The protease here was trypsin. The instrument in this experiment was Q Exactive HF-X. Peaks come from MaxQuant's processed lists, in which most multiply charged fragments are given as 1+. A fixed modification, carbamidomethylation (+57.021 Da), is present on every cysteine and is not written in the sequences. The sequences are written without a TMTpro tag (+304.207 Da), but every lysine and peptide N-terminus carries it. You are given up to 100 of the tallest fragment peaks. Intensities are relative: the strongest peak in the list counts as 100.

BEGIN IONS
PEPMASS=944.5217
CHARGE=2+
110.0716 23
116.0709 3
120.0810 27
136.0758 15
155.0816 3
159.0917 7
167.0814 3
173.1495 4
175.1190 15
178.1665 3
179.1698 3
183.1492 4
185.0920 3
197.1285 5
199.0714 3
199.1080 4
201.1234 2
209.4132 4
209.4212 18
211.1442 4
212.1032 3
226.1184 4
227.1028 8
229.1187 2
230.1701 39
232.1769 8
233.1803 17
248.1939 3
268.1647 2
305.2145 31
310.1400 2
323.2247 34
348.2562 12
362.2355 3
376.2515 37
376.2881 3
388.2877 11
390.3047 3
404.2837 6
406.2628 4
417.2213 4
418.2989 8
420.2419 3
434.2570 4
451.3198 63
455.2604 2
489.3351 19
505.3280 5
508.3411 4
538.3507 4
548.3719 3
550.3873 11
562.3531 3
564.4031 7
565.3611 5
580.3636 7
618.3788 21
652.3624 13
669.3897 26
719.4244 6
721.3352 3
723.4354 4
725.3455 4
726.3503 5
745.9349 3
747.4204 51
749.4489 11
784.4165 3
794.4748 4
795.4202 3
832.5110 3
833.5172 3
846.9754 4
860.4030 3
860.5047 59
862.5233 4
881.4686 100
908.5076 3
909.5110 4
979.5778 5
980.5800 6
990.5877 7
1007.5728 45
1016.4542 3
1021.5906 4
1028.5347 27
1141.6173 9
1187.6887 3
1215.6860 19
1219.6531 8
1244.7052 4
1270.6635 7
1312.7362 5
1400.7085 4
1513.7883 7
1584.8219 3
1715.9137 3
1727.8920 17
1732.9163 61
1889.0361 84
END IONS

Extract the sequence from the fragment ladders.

The uncharged mass of the precursor at m/z 944.5217 (2+) is 1887.029 Da.

y fragments, read from the C-terminus, starting with one water and one proton (19.018):
y1 451.3198: +432.3020 = K(+304.21)
y 669.3897: +218.0699 = maybe A + M(+15.99), or M + S; order not shown
y 784.4165: +115.0268 = D
y 881.4686: +97.0521 = P
y 1028.5347: +147.0661 = F
y 1141.6173: +113.0826 = L/I
y 1270.6635: +129.0462 = E
Mass difference, last y ion to MH+: 617.37 = a stretch that the mass alone does not identify

b series, read from the N-terminus, starting from a proton (1.007):
b1 376.2515: +375.2442 = A with the terminal +304.21
b2 489.3351: +113.0836 = L/I
b3 618.3788: +129.0437 = E
b4 747.4204: +129.0416 = E
b5 860.5047: +113.0843 = L/I
b6 1007.5728: +147.0681 = F
b8 1219.6531: +212.0803 = maybe D + P; order not shown
From the last b ion to the whole peptide (MH+, less water): 650.37 = a stretch that the mass alone does not identify

Combined: ALEELFPD(218.0699 Da)K. These steps give only the mass of each gap. Each L may be isoleucine.

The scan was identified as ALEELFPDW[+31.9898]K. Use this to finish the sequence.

218.0699: W[+31.9898], 218.069 by calculation
Whole peptide: calculated 1887.028 Da, measured 1887.029.

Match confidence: 90%
Peak annotations: immonium F (120.08); immonium W (159.09); whole tag (305.21); a1 (348.26); b1 (376.25); y1 (451.32); b2 (489.34); b3 (618.38); y2-NH3 (652.36); y2 (669.39); a4 (719.42); b4 (747.42); y3 (784.42); a5 (832.51); a5 iso1 (833.52); b5 (860.50); y4 (881.47); a6 (979.58); b6 (1007.57); y5 (1028.53); y6 (1141.62); b8 (1219.65); y7 (1270.66)